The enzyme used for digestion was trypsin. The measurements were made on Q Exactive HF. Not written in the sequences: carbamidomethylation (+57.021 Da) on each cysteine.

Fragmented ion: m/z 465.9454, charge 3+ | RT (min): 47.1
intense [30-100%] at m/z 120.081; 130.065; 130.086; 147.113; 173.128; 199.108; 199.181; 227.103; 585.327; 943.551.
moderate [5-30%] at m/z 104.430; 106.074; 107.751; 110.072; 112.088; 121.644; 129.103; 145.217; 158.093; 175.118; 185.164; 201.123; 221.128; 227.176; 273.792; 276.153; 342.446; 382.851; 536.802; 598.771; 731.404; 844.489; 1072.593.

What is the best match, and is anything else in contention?
LIPEVIGREIEK
Match probability: 99%
Also possible: none close

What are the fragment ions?
Imm-R-NH3 112.088 | y1-H2O 129.103 | y1-NH3 130.086 | y1 147.113 | internal PE-CO 199.108 | a2 199.181 | internal PE 227.103 | b2 227.176 | y2 276.153 | y9²⁺ 536.802 | y10²⁺ 585.327 | y6 731.404 | y7 844.489 | y8 943.551 | y9 1072.593

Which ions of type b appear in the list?
b2.